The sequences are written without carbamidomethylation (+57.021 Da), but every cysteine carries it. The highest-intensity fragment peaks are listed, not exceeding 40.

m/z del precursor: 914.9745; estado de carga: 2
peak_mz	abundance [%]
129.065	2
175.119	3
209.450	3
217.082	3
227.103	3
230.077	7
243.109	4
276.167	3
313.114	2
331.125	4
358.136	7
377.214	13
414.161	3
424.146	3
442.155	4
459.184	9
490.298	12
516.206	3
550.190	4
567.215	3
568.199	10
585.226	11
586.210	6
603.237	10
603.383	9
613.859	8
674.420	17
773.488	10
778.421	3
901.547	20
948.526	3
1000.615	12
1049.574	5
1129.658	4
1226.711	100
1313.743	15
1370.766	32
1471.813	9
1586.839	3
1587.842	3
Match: GANDTGSPEVQVALLTTR
How sure: almost certain
Backbone bonds with an ion: 16 of 17
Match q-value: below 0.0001
From protein: Small ribosomal subunit protein uS15 (rpsO, Q0KCT5)
Residues: 18-35
Species: Cupriavidus necator
Order not shown by the fragments: G1-A2
What each peak is: 129.065 [b(2)], 175.119 [y(1)], 217.082 [int(DT)], 227.103 [int(PE)], 230.077 [int(ND)], 243.109 [b(3)], 276.167 [y(2)], 313.114 [int(NDT-H2O)], 331.125 [int(NDT)], 358.136 [b(4)], 377.214 [y(3)], 442.155 [b(5)-NH3], 459.184 [b(5)], 490.298 [y(4)], 516.206 [b(6)], 585.226 [b(7)-H2O], 586.210 [b(7)-NH3], 603.237 [b(7)], 603.383 [y(5)], 613.859 [y(11)++], 674.420 [y(6)], 773.488 [y(7)], 901.547 [y(8)], 1000.615 [y(9)], 1129.658 [y(10)], 1226.711 [y(11)], 1313.743 [y(12)], 1370.766 [y(13)], 1471.813 [y(14)], 1586.839 [y(15)], 1587.842 [y(15) isotope]

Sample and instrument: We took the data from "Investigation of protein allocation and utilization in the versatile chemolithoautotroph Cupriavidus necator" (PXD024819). Biological source: Cupriavidus necator H16. Sample conditions: strain: H16 (DSM 428); genome: GCA_000009285.2; material: whole cells; setting: chemostat steady state; medium: minimal medium, ammonium limitation (fructose carbon source); dilution rate: 0.25 per hour. Protein digestion was performed with trypsin. The measurements used Q Exactive HF as the mass spectrometer and HCD for fragmentation.